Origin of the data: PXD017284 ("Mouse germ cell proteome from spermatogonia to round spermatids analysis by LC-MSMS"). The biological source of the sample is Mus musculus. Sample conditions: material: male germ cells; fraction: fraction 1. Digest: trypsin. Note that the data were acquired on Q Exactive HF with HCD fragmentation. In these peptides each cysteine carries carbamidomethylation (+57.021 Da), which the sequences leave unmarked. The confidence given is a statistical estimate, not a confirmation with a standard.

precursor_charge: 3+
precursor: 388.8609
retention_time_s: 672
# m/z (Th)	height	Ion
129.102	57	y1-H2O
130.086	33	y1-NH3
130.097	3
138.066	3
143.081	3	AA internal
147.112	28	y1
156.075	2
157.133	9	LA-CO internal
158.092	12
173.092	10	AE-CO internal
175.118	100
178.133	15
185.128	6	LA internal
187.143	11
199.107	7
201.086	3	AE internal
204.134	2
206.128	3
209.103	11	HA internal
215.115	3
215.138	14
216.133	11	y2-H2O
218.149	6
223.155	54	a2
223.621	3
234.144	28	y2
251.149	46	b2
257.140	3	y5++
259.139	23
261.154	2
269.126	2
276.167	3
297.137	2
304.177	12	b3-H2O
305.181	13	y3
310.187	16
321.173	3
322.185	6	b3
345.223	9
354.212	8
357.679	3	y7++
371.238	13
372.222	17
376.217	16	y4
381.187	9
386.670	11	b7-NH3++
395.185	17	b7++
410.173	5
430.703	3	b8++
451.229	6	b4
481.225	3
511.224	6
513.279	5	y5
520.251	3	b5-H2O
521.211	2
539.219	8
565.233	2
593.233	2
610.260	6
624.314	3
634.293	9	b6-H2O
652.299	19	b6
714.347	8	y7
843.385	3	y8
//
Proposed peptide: HLAESNHAASK
Confidence: 0.99
Calculated monoisotopic mass: 1163.5683 Da; Precursor error: -6.4 ppm; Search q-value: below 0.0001; Precursor neutral mass: 1163.561 Da